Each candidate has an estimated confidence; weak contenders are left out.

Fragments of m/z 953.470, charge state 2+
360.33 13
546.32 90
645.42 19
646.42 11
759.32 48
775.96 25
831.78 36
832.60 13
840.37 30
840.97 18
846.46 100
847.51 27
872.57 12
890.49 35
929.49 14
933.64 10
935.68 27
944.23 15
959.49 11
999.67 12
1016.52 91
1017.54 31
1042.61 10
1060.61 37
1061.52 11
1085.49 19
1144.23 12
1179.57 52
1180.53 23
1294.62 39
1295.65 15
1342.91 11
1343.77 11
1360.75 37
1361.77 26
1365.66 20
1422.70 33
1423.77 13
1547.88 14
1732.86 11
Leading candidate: IIEQGADYGLSNVGEGQR
Estimated confidence: very strong, 99%
Other possibilities: n/a
Elemental formula: C80H128N24O30; Calculated monoisotopic mass: 1904.9228 Da; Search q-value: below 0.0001; Order not fixed by the main ion series: G14-E15, G16-R18
Explained peaks: y3+ = 360.33, y5+ = 546.32, y6+ = 645.42, y7+ = 759.32, y8+ = 846.46, y9+ = 959.49, y10+ = 1016.52, y11+ = 1179.57, y12+ = 1294.62, y13+ = 1365.66, y14+ = 1422.70, y15++ = 775.96, y16++ = 840.37, b8+ = 890.49, b10+ = 1060.61, b13+ = 1360.75, b8-H2O+ = 872.57, b9-H2O+ = 929.49, b10-H2O+ = 1042.61, y8+ 13C = 847.51, y10+ 13C = 1017.54, b10+ 13C = 1061.52, y11+ 13C = 1180.53, y12+ 13C = 1295.65, b13+ 13C = 1361.77, y14+ 13C = 1423.77

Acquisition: Species listed for the study: Bathymodiolus thermophilus and Bathymodiolus azoricus. Recorded for this sample: material: gill tissue. Cleavage enzyme: trypsin. Fragment m/z values are accurate only to about 0.5.